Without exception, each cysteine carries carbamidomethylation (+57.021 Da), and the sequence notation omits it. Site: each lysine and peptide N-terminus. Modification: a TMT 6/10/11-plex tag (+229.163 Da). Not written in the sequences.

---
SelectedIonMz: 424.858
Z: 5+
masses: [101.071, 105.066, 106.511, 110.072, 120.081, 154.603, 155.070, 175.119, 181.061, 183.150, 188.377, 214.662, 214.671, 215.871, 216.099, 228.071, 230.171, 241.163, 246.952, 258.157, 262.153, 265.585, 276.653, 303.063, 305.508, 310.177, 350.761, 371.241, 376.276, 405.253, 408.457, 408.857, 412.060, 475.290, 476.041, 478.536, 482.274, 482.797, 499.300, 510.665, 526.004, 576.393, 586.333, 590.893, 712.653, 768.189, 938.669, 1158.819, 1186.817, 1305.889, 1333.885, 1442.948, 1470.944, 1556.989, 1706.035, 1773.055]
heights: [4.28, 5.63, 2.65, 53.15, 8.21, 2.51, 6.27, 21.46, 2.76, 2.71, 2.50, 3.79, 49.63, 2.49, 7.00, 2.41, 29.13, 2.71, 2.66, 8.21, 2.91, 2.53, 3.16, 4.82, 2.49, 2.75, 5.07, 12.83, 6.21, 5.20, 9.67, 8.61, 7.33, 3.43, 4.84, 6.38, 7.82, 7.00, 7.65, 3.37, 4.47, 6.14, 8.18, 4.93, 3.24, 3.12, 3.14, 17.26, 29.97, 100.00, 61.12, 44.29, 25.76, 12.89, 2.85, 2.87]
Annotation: y1 +R = 175.12; b2^2 +KI = 350.76; b4 +EK = 1186.82; b5 +F = 1333.89; b6 +H = 1470.94; y2-CH4SO = 258.16; y3-CH4SO = 371.24; y4-CH4SO = 499.30; y5-CH4SO = 586.33; a4 = 1158.82; a5 = 1305.89; a6 = 1442.95; prec-CH4SO^5 = 412.06; Q immonium = 101.07; H immonium = 110.07; F immonium = 120.08; intact tag = 230.17
Candidate: KIEKFHSQLM(+15.99)R - 0.95
PTMs: oxidation on M10 | Formula: C87[13C]12H165N22[15N]3O23S | Theoretical neutral mass: 2119.2545 Da | Backbone bonds with an ion: 5 of 10 | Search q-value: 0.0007 | From protein: Signal recognition particle 9 kDa protein (SRP9, P49458) | Location: 61-71 | Organism: Homo sapiens | Observed mass: 2119.254 Da | Order not shown by the fragments: K1-I2, E3-K4, S7-M10

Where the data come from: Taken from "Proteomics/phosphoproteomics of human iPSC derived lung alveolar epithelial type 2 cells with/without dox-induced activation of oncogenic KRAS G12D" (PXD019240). The sample material stems from Homo sapiens. Experimental condition: strain: iPSC line with NKX2-1 GFP and SFTPC tdTomato reporters; material: iPSC-derived alveolar epithelial type 2 cells; genotype: doxycycline-inducible KRAS G12D in AAVS1; extract: whole proteome; tmt mix: doxycycline vs vehicle. The digest was prepared with trypsin. Instrument = Q Exactive HF-X. Fragments with a clear isotope pattern were recalculated as singly charged ions.